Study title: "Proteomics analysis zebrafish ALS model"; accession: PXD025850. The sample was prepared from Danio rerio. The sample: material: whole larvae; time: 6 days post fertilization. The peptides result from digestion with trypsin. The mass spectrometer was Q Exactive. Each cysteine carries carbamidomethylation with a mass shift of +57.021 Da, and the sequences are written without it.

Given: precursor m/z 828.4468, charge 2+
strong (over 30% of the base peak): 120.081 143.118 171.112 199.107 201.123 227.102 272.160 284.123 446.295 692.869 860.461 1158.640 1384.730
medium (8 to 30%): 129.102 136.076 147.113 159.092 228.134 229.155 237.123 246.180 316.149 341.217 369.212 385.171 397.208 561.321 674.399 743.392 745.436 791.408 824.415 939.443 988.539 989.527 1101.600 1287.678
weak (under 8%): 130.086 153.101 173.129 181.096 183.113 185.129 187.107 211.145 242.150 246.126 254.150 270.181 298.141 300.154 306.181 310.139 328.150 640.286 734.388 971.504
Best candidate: AVTPEGLQDAIDSLVK
ID confidence: 99%
Error: +0.8 ppm | Matched intensity: 81% | Bonds covered: 12 of 15 | Protein match: Phosphoacetylglucosamine mutase (pgm3, Q5XFY0) | Location: 474-489 | Order not shown by the fragments: A1-V2, G6-L7, S13-L14
Peak identities:
- 171.112: b2
- 692.869: y13++
- 143.118: a2
- 1384.730: y13
- 199.107: internal TP
- 227.102: internal PE
- 1158.640: y11
- 272.160: b3
- 284.123: internal PEG
- 446.295: y4
- 860.461: y8
- 201.123: internal VT
- 745.436: y7
- 147.113: y1
- 397.208: internal PEGL
- 246.180: y2
- 369.212: b4
- 561.321: y5
- 988.539: y9
- 229.155: y2-NH3
- 1287.678: y12
- 743.392: y14++
- 316.149: internal IDS
- 674.399: y6
- 129.102: y1-H2O
- 385.171: internal TPEG
- 341.217: a4
- 254.150: b3-H2O
- 298.141: internal IDS-H2O
- 130.086: y1-NH3
- 971.504: y9-NH3
- 300.154: internal EGL
- 734.388: y14-H2O++
- 242.150: internal LQ
- 173.129: internal VT-CO
- 310.139: internal TPE-H2O
- 328.150: internal TPE
- 181.096: internal TP-H2O
- 183.113: internal VT-H2O
- 185.129: internal AI
- 153.101: b2-H2O